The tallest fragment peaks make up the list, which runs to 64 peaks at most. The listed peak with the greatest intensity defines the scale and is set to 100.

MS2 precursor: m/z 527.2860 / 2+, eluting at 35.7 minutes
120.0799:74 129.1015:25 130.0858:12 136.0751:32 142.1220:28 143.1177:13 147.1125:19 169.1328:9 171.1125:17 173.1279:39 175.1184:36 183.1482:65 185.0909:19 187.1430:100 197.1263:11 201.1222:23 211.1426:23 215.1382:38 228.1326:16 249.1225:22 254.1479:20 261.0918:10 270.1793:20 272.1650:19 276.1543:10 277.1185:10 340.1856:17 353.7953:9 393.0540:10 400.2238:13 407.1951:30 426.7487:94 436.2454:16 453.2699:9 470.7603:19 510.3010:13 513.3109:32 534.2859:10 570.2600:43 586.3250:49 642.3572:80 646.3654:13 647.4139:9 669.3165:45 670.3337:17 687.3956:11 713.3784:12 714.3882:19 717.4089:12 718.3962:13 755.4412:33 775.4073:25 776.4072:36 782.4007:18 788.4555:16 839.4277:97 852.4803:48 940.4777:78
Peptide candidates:
1. ITGIVYMEK (0.99)
Monoisotopic mass: 1052.5576 Da; Mass error: -0.2 ppm; Intensity explained: 37%; Bond coverage: 8 of 8; Protein: Nuclear exosome regulator NRDE2 (nrde-2, G5EG51); Protein positions: 818-826; Protein's organism: Caenorhabditis elegans
Ion assignments: 147.11 [y1], 276.15 [y2], 407.20 [y3], 570.26 [y4], 669.32 [y5], 782.40 [y6], 839.43 [y7], 940.48 [y8], 215.14 [b2], 129.10 [y1-H2O], 130.09 [y1-NH3], 277.12 [y4-NH3^2+], 197.13 [b2-H2O], 254.15 [b3-H2O], 187.14 [a2], 270.18 [GIV internal], 136.08 [immonium Y]

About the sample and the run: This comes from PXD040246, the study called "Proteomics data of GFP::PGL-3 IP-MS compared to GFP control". The sample was prepared from Caenorhabditis elegans. Sample conditions: material: embryos; treatment: heat stress (26 °C); extract: GFP-Trap immunoprecipitation. Digestion enzyme: trypsin. Acquisition details: instrument Orbitrap Exploris 480, fragmentation HCD.